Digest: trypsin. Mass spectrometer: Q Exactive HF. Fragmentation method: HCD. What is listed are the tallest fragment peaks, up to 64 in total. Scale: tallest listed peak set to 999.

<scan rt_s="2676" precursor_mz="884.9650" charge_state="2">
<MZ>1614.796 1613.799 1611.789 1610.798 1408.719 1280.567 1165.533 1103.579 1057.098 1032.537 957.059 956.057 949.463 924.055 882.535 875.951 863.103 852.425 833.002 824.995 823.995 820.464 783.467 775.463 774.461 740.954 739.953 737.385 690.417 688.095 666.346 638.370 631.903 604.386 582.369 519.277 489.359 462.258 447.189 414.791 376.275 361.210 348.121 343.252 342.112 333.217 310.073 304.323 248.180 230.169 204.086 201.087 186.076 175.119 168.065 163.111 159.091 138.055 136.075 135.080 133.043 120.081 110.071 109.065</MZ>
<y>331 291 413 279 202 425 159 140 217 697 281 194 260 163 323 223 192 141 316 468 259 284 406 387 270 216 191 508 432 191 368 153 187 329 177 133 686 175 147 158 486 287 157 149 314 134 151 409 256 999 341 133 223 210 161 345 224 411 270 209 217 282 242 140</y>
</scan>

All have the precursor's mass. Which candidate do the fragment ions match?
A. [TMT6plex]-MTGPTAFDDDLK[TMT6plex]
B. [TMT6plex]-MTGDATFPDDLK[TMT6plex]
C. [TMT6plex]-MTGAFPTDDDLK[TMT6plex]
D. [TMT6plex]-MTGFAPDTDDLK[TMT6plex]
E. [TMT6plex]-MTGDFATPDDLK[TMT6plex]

D
The number of matched b and y ions is 9 for A, 9 for B, 11 for C, 15 for D and 10 for E.

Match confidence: very high, 99%
Fragment ions: Imm-F 120.081 | whole tag 230.169 | a1 333.217 | b1 361.210 | y1 376.275 | b2 462.258 | y2 489.359 | b3 519.277 | y3 604.386 | b4 666.346 | b5 737.385 | y5 820.464 | p-H2O++ 875.951 | b7 949.463 | y7 1032.537 | y8 1103.579 | b9 1165.533 | b10 1280.567 | y11 1408.719